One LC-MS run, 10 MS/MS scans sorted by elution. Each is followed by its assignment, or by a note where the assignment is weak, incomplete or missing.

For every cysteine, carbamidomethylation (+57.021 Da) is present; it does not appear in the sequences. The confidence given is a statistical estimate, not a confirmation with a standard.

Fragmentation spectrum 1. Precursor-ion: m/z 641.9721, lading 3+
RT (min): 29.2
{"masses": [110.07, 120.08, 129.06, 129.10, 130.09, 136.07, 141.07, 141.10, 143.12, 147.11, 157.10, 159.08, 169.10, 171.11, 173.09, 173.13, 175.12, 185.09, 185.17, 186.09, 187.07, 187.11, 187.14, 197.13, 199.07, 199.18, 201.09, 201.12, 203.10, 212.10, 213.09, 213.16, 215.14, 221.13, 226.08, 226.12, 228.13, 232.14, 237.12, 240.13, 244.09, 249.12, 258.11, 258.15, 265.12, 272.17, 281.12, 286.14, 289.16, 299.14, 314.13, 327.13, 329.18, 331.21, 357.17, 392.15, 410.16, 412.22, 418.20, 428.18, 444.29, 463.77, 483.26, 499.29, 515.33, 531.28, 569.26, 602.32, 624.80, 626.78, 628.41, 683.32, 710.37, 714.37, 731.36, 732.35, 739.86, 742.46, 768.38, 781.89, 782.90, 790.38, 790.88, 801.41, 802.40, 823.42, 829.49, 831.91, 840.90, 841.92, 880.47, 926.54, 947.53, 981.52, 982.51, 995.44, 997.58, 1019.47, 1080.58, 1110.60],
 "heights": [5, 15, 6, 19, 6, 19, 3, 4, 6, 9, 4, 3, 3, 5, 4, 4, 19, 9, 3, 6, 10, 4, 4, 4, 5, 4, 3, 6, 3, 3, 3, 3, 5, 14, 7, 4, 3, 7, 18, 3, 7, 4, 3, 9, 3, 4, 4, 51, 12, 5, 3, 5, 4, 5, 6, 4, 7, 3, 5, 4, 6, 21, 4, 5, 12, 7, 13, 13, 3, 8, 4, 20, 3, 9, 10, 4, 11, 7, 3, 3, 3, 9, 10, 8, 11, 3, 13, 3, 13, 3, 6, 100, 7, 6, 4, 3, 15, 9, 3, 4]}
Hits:
#1 ENTTIIDGAGQAEAIENR and a sodium ion in place of a proton (+21.982 Da), position not fixed by the fragments: highly likely, 90%
Annotated peaks:
mz,ion
175.12,y1
186.09,internal GAG
226.08,b2-H2O
244.09,b2
289.16,y2
327.13,b3-H2O
357.17,y6-H2O²⁺
418.20,y3
428.18,b4-H2O
531.28,y4
602.32,y5
626.78,y12²⁺
683.32,y13²⁺
731.36,y6
739.86,y14²⁺
790.38,y15²⁺
790.88,y15²⁺ 13C
802.40,y7
840.90,y16²⁺

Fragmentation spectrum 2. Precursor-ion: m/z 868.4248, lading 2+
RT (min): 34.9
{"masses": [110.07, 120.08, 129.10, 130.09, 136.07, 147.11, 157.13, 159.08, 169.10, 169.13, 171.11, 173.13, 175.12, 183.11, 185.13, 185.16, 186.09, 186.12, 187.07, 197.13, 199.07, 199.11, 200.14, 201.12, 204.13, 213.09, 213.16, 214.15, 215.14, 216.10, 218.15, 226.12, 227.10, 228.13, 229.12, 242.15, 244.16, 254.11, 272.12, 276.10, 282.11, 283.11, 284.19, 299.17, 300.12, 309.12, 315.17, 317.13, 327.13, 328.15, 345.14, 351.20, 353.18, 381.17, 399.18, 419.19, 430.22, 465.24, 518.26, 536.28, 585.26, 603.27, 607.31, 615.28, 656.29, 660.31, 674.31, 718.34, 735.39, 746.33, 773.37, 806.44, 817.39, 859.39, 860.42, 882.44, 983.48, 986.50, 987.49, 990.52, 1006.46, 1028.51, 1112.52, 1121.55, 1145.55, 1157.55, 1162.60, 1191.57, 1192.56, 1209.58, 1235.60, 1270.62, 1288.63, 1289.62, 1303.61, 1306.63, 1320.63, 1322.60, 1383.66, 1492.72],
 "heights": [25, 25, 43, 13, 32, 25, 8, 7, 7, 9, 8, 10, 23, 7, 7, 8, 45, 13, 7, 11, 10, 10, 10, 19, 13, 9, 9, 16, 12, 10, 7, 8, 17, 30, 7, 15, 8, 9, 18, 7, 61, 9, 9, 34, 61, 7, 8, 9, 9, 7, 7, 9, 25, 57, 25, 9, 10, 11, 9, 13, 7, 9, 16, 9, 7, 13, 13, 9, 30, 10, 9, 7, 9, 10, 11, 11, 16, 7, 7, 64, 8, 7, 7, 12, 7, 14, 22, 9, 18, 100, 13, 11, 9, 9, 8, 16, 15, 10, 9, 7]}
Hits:
#1 TN[Ammonia-loss]TVQPETFQAANFGK: less likely, 35%
#2 other: more likely than not, 65%
Annotated peaks:
mz,ion
120.08,imm(F)
129.10,y1-H2O
130.09,y1-NH3
147.11,y1
186.12,y2-H2O
199.07,b2
204.13,y2
272.12,a3
282.11,b3-H2O
300.12,b3
328.15,internal PET
351.20,y3
381.17,b4-H2O
399.18,b4
465.24,y4
536.28,y5
603.27,internal PETFQ
607.31,y6
660.31,y12-H2O²⁺
674.31,internal PETFQA
718.34,y7-NH3
882.44,y8
983.48,y9
1112.52,y10
1191.57,y11-H2O
1192.56,y11-NH3
1209.58,y11
1320.63,y12-NH3

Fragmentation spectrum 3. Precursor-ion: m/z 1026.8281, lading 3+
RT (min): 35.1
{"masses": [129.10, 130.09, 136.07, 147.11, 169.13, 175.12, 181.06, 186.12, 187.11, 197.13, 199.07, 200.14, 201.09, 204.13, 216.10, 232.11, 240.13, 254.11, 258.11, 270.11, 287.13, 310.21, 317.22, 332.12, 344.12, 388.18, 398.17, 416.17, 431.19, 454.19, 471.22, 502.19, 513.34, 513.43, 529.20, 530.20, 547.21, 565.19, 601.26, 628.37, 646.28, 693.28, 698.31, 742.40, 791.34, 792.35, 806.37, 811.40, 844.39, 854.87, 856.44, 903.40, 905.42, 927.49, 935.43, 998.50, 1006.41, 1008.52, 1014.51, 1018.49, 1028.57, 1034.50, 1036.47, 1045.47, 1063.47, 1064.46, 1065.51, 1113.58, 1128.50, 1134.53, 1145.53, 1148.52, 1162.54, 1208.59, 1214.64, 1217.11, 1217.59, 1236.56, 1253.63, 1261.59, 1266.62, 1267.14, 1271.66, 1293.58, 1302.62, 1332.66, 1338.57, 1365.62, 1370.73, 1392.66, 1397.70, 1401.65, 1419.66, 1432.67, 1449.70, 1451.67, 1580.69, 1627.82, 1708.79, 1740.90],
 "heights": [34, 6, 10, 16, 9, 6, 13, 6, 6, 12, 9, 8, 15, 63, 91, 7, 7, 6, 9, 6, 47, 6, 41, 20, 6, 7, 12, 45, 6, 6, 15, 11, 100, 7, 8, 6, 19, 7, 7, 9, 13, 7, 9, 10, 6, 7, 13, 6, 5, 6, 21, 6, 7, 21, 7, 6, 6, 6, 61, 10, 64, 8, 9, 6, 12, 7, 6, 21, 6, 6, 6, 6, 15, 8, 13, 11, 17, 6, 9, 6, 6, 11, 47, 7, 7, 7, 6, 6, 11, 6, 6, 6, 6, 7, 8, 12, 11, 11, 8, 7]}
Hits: unknown

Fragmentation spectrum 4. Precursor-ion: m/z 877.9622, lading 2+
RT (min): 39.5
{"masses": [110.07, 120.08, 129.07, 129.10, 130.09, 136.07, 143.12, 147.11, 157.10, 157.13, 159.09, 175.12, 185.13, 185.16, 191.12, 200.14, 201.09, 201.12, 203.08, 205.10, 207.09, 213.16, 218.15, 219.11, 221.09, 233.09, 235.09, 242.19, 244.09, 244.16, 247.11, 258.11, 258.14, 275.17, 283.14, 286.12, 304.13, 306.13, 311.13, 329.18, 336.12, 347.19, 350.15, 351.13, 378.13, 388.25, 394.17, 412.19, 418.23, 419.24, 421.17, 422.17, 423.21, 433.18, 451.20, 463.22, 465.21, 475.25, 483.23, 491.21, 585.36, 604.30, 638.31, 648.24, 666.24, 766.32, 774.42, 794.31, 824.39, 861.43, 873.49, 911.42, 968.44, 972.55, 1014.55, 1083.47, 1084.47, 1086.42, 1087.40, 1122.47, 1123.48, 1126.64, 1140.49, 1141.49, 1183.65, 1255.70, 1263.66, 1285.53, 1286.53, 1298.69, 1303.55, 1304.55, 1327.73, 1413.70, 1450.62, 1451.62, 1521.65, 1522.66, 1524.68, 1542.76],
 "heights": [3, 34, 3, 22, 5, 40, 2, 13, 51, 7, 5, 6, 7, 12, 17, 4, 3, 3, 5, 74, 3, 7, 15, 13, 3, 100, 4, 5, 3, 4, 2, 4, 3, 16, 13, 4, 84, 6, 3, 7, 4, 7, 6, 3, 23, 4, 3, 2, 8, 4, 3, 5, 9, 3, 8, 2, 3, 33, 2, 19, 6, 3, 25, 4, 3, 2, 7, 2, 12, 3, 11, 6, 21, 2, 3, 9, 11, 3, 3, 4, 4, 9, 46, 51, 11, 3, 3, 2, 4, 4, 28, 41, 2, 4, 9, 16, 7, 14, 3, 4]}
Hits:
#1 LVEDN[Deamidated]GPGVVNIQMIR: highly likely, 85%
#2 other: less likely, 15%
Modifications: deamidation on N5
Chemical formula: C75H127N21O25S
Error: +3.7 ppm
Explained intensity: 7%
Residues the ladder does not order: L1-V2, P7-G8, N11-Q13, M14-I15
Annotated peaks:
mz,ion
175.12,y1
185.16,a2
213.16,b2
419.24,y3
766.32,b8-NH3
774.42,y6
873.49,y7
972.55,y8
1126.64,y10
1183.65,y11
1298.69,y12
1413.70,y13
1542.76,y14

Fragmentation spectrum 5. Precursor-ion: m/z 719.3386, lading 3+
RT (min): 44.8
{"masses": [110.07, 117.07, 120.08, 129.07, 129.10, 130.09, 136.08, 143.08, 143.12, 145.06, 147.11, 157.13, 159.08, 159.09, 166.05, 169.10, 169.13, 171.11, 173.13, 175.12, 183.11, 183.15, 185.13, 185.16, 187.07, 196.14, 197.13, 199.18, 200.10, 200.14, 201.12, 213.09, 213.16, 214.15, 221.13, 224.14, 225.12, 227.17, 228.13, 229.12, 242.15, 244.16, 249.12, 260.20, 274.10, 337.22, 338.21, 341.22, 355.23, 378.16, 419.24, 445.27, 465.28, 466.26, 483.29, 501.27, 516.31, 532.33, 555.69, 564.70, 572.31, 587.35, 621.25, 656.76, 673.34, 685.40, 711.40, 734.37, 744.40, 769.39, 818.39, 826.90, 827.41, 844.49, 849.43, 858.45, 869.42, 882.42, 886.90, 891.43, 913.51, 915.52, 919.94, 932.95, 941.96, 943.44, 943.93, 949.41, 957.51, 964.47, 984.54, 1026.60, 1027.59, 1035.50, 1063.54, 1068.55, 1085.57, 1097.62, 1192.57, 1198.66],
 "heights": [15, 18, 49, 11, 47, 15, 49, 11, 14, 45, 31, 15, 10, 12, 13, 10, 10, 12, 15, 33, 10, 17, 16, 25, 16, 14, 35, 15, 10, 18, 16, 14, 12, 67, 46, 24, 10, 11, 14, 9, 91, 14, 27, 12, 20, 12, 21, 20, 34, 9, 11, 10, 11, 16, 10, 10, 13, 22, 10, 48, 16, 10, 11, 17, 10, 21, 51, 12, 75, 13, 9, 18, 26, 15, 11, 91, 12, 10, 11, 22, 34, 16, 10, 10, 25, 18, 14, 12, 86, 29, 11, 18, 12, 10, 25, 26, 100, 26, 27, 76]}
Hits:
#1 SGETEDATIADLAVGTAAGQIK and a calcium ion in place of two protons (+37.947 Da), position not fixed by the fragments: about even, 40%
#2 other: about even, 60%
Annotated peaks:
mz,ion
117.07,a2
129.10,y1-H2O
130.09,y1-NH3
145.06,b2
147.11,y1
260.20,y2
274.10,b3
445.27,y4
516.31,y5
572.31,y12²⁺
587.35,y6
818.39,y17-NH3²⁺
826.90,y17²⁺
827.41,y17²⁺ 13C
844.49,y9
882.42,y18-H2O²⁺
891.43,y18²⁺
915.52,y10
932.95,y19-H2O²⁺
941.96,y19²⁺

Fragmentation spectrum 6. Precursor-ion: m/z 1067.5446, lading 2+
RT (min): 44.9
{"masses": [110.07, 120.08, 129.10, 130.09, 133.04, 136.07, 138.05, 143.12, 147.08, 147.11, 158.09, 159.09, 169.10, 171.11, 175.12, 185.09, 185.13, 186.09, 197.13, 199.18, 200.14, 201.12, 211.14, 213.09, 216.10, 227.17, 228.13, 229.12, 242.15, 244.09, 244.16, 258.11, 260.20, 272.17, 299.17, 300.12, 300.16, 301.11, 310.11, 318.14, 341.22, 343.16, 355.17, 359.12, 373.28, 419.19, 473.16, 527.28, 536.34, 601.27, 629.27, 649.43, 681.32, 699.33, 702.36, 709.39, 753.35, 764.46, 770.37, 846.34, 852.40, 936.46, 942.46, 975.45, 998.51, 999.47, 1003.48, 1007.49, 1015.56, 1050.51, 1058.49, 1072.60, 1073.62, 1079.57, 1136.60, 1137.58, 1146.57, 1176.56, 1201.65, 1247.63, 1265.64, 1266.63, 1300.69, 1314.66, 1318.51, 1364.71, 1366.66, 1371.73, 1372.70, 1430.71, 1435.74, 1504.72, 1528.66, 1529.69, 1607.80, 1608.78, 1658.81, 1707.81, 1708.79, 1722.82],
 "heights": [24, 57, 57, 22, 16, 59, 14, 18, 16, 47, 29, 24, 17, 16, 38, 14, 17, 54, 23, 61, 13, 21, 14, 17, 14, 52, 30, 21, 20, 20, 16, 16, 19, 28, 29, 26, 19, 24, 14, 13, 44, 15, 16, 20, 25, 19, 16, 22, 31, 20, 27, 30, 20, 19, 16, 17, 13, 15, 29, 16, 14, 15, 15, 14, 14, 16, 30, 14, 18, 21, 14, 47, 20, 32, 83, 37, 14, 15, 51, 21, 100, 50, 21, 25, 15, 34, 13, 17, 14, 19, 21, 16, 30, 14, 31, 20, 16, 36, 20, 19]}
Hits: no peptide assigned

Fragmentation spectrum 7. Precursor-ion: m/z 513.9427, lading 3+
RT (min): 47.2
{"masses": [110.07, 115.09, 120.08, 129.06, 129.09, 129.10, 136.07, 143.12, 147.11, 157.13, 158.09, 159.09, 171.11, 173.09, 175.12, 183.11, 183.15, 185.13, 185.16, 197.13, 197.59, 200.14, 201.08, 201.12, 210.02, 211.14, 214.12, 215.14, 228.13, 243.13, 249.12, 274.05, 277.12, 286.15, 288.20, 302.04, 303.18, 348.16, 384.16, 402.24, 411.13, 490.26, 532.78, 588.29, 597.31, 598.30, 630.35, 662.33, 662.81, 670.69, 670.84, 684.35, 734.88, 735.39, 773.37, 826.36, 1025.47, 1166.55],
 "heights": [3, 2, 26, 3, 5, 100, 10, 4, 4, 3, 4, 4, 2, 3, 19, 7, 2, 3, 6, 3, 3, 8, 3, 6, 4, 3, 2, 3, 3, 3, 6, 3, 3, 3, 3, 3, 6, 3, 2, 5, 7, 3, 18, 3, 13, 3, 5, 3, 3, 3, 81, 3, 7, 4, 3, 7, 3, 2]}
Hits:
#1 AKFEALVEDLVQR plus a sodium ion in place of a proton (+21.982 Da), site not determined: highly likely, 90%
Annotated peaks:
mz,ion
120.08,imm(F)
157.13,internal AL-CO
158.09,y1-NH3
173.09,internal EA-CO
175.12,y1
183.11,b2-NH3
185.13,internal AL
200.14,b2
201.08,internal EA
228.13,internal VQ
249.12,internal FE-CO
277.12,internal FE
286.15,y2-NH3
303.18,y2
402.24,y3
490.26,y12³⁺
532.78,y9²⁺
588.29,y10-H2O²⁺
597.31,y10²⁺
630.35,y5
662.33,y11-NH3²⁺
670.84,y11²⁺
734.88,y12²⁺
1025.47,b9

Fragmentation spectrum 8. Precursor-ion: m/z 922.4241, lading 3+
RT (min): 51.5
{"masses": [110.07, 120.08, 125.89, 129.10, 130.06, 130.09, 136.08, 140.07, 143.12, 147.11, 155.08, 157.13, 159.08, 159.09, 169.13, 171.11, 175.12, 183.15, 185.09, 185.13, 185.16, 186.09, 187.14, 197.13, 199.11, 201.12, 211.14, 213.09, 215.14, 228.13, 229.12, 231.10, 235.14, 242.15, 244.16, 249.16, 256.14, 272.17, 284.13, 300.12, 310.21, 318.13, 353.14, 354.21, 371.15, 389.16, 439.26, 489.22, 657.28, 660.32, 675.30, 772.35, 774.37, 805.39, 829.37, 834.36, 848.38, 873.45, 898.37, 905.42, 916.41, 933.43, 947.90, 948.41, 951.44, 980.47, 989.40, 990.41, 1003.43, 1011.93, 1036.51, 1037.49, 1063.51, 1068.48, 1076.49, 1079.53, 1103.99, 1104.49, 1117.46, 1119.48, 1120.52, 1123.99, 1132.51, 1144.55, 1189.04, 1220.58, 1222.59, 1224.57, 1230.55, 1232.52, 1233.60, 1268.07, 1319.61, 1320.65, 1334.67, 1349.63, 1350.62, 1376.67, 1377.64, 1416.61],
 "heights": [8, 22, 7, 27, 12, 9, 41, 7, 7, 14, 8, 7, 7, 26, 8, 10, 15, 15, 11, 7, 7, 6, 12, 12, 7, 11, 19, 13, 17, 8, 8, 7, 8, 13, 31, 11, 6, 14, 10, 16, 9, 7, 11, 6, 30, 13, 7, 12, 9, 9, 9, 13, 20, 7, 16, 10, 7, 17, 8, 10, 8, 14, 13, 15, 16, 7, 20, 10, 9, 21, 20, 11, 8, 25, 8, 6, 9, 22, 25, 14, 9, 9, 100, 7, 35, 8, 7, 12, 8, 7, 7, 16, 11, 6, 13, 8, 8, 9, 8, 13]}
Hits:
#1 ETSAIGALQVQNDWIQCGPWGCPR, carrying a sodium ion in place of a proton (+21.982 Da) at an undetermined site: highly likely, 90%
Annotated peaks:
mz,ion
143.12,internal IG-CO
155.08,internal GP
157.13,internal AI-CO
159.08,internal SA
159.09,imm(W)
171.11,internal IG
175.12,y1
185.13,internal AI
213.09,b2-H2O
228.13,internal QV
231.10,b2
242.15,internal LQ
272.17,y2
300.12,b3-H2O
318.13,b3
371.15,b4-H2O
389.16,b4
489.22,y4
675.30,y5
772.35,y6
829.37,y7
834.36,y13²⁺
898.37,y14²⁺
916.41,precursor-H2O³⁺
947.90,y15²⁺
989.40,y8
1003.43,y16-NH3²⁺
1011.93,y16²⁺
1068.48,y17²⁺
1103.99,y18²⁺
1104.49,y18²⁺ 13C
1117.46,y9
1123.99,y19-NH3²⁺
1132.51,y19²⁺
1189.04,y20²⁺
1224.57,y21²⁺
1230.55,y10
1268.07,y22²⁺
1349.63,b13
1416.61,y11

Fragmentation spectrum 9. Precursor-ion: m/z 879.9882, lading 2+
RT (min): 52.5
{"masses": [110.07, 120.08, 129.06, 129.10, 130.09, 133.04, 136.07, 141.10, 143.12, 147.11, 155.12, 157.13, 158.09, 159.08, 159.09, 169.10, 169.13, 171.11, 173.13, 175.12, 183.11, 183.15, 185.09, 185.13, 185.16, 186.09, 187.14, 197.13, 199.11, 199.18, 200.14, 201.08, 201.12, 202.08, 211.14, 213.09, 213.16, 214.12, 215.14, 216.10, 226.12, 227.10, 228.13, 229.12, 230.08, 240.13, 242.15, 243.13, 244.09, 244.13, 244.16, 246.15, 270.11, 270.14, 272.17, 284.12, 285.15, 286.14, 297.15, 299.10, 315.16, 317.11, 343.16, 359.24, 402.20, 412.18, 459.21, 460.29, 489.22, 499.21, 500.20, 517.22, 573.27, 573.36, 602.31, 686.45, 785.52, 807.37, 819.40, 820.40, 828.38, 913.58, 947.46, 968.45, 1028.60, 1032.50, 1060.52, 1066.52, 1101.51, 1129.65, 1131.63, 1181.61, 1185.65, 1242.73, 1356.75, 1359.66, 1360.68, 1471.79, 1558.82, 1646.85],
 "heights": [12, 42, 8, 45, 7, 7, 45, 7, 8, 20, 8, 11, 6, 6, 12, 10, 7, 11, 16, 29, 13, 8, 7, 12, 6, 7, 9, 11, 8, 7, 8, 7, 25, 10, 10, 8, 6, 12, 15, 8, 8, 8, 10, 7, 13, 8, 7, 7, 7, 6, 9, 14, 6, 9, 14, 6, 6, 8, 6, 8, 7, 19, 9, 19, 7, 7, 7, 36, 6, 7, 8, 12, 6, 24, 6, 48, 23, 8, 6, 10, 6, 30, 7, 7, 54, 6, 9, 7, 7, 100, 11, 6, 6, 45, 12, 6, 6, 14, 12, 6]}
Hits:
#1 ISSNN[Deamidated]LTDQVLLTLAR: about even, 50%
#2 ISSN[Deamidated]NLTDQVLLTLAR: about even, 45%
These differ only in where the modification sits.
Annotated peaks for the first candidate:
mz,ion
157.13,internal LA-CO
158.09,y1-NH3
173.13,a2
175.12,y1
183.11,b2-H2O
185.13,internal LA
185.16,internal VL-CO
187.14,internal LT-CO
197.13,internal LT-H2O
200.14,internal QV-CO
201.12,b2
202.08,internal SN
213.16,internal VL
215.14,internal LT
216.10,internal DQ-CO
228.13,internal QV
229.12,internal N[Deamidated]L
230.08,internal NN[Deamidated]
244.09,internal DQ
246.15,y2
270.14,b3-H2O
299.10,internal SNN[Deamidated]-H2O
317.11,internal SNN[Deamidated]
343.16,internal NN[Deamidated]L
359.24,y3
402.20,b4
460.29,y4
489.22,a5
499.21,b5-H2O
500.20,b5-NH3
517.22,b5
573.36,y5
686.45,y6
785.52,y7
913.58,y8
1028.60,y9
1129.65,y10
1242.73,y11
1471.79,y13
1558.82,y14

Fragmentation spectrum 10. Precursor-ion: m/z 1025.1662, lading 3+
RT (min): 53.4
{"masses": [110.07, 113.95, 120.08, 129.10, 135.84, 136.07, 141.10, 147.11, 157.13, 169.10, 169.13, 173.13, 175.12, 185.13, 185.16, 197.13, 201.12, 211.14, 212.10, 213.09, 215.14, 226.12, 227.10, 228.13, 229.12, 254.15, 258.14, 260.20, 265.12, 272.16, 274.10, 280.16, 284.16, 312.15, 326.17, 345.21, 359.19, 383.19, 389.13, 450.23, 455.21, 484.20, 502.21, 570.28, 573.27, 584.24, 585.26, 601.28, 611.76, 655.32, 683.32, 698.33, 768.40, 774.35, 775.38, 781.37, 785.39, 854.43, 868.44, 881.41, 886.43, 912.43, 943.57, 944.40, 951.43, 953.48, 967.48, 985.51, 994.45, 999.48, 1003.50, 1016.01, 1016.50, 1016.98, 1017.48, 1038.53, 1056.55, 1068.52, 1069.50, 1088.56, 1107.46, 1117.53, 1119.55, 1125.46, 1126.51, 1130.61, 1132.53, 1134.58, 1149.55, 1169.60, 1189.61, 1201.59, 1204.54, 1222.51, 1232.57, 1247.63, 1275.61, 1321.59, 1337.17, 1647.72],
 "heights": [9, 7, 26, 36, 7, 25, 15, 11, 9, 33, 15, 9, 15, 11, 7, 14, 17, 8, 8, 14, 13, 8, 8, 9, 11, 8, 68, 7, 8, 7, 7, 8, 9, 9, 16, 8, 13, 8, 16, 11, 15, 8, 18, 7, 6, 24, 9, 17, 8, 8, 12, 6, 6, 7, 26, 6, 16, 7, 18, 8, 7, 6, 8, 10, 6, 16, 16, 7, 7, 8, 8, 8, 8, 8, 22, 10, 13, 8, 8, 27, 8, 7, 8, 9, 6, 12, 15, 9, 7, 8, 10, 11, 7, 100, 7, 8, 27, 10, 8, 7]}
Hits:
#1 SGEDIVLATVALPVEEEVPSAEGEAAETPAA, carrying a sodium ion in place of a proton (+21.982 Da) at an undetermined site: about even, 40%
#2 other: about even, 60%
Annotated peaks:
mz,ion
258.14,y3
274.10,b3
284.16,internal VPS
326.17,internal PVE
359.19,y4
389.13,b4
455.21,internal PVEE
484.20,b5-H2O
502.21,b5
601.28,b6
683.32,internal PVEEEV
785.39,b8
868.44,b9-H2O
985.51,b10
1038.53,b11-H2O
1056.55,b11
1107.46,y12-H2O
1125.46,y12
1222.51,y13
1321.59,y14

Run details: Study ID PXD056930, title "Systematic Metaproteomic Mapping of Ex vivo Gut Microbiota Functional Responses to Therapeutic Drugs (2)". Sample details: organism: human gut metagenome; material: feces (ex vivo cultured gut microbiota). The protease here was trypsin. The instrument was Orbitrap Exploris 480, and the fragmentation method was HCD.